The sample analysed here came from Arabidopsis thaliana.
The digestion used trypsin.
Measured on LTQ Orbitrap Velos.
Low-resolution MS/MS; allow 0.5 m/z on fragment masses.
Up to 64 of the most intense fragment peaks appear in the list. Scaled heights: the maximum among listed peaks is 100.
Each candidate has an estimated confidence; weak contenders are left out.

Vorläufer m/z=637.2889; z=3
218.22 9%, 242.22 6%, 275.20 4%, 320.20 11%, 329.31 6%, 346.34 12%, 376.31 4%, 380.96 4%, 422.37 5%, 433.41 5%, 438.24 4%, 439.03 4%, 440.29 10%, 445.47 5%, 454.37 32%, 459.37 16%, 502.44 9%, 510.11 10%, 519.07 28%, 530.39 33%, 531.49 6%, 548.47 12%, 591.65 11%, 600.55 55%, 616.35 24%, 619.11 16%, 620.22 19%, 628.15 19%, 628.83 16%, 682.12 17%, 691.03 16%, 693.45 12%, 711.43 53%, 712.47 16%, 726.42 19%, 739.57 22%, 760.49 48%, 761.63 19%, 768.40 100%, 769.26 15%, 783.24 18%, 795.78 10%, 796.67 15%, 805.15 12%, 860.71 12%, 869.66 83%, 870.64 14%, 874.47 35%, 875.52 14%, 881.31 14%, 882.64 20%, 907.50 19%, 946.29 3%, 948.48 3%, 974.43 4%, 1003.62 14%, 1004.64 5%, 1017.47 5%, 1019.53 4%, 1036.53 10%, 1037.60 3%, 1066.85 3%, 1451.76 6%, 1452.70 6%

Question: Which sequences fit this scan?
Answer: TAFIDYYEM[+15.9949]DDALQAK
Match confidence: 0.99
Close rivals: none close

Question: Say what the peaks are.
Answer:
218.22	y2
320.20	b3
329.31	y3-NH3
346.34	y3
380.96	y7(2+)
433.41	b4
445.47	y8-H2O(2+)
454.37	y8(2+)
459.37	y4
502.44	b8(2+)
519.07	y9(2+)
530.39	y5
531.49	y5 isotope
548.47	b5
600.55	y10(2+)
682.12	y11(2+) or b11-H2O(2+)
691.03	b11(2+)
693.45	b6-H2O
711.43	b6
712.47	b6 isotope
726.42	b12(2+)
739.57	y12(2+)
760.49	y7
761.63	y7 isotope
783.24	b13(2+)
795.78	y13(2+)
869.66	y14(2+)
874.47	b7
875.52	b7 isotope
882.64	b15(2+)
907.50	y8
1003.62	b8
1004.64	b8 isotope
1019.53	y9-NH3
1036.53	y9
1037.60	y9 isotope
1451.76	b12
1452.70	b12 isotope

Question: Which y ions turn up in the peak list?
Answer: y2, y3, y4, y5, y7, y8, y9, y10, y12, y13 and y14.

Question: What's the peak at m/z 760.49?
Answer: m/z: 760.49 | Ion: y7 | Description: the last 7 residues (DDALQAK), charge 1+